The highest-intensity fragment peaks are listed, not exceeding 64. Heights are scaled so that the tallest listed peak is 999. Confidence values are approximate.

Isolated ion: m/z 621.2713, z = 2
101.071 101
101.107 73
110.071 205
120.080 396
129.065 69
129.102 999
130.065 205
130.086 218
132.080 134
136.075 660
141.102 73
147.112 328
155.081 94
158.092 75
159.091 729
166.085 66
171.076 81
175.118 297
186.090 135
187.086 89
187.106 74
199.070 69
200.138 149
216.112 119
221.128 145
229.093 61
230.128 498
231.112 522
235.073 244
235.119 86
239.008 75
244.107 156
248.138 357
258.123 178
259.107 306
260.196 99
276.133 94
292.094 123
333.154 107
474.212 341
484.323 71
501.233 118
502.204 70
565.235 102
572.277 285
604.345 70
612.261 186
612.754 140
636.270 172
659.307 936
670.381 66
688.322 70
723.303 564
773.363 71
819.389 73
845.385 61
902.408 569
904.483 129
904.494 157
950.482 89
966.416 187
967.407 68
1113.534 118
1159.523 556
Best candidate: QFGWSANM[Oxidation]ER
P(correct): 99%
Formula: C53H76N16O17S | Calculated mass: 1240.5295 Da | Precursor mass error: -1.2 ppm | Explained intensity: 43% | Bonds covered: 6 of 9 | Protein: Hsp90 family chaperone (DASC09_009120, A0AAV5QG49) | Residues: 577-586 | Neutral mass: 1240.528 Da | Specificity: one end was not made by the enzyme
Fragment annotation: 101.071 -> a1; 120.080 -> imm F; 158.092 -> y1-NH3; 159.091 -> imm W; 175.118 -> y1; 248.138 -> a2; 258.123 -> b2-H2O; 259.107 -> b2-NH3; 276.133 -> b2; 333.154 -> b3; 502.204 -> b4-NH3; 565.235 -> y4; 572.277 -> y5-CH4SO; 612.261 -> parent-H2O++; 612.754 -> parent-NH3++; 636.270 -> y5; 659.307 -> y6-CH4SO; 723.303 -> y6; 845.385 -> y7-CH4SO; 902.408 -> y8-CH4SO; 966.416 -> y8

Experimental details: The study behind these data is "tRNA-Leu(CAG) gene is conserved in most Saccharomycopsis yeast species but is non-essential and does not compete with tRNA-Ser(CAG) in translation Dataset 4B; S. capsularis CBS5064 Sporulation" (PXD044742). Organism(s): Saccharomycopsis capsularis. Cleavage enzyme: trypsin. The instrument in this experiment was Q Exactive. Peaks come from MaxQuant's processed lists, in which most multiply charged fragments are given as 1+.